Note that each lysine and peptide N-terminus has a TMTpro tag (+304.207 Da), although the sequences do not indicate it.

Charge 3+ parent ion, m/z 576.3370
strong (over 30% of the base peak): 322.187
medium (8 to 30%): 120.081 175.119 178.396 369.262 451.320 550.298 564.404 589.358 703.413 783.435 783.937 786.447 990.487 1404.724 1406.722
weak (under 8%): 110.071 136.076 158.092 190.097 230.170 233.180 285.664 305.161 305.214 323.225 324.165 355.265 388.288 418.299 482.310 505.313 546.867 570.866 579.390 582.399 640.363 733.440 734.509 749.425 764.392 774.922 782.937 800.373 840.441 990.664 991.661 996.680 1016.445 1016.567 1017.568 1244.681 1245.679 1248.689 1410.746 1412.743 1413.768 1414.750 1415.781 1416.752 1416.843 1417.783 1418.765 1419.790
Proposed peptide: KPEVDLDFR
Estimated confidence: very high
Modified residues: only the fixed ones | Chemical formula: C66[13C]14H129N15[15N]4O22 | Error: -1.1 ppm | Intensity explained: 49% | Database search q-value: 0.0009 | From protein: Lipid droplet hydrolase 1 (LDH1, P38139) | Taxon: Saccharomyces cerevisiae | Stretches of unproven order: P2-E3, V4-D5, L6-D7
Peak labels:
* 175.119 = y1
* 322.187 = y2
* 550.298 = y4
* 764.392 = y6
* 990.487 = y8
* 369.262 = b1²⁺
* 482.310 = b3²⁺
* 589.358 = b5²⁺
* 703.413 = b7²⁺
* 158.092 = y1-NH3
* 305.161 = y2-NH3
* 324.165 = y5-H2O²⁺
* 120.081 = immonium F
* 305.214 = whole tag

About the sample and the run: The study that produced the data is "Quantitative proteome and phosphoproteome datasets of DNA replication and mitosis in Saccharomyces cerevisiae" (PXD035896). Taxon: Saccharomyces cerevisiae. Sample details: strain: W303; material: cells; genotype: wild type; medium: YEPD (yeast extract, peptone, glucose); method: TMT isobaric labelling. Digestion was done with trypsin. Fragmentation was done with HCD.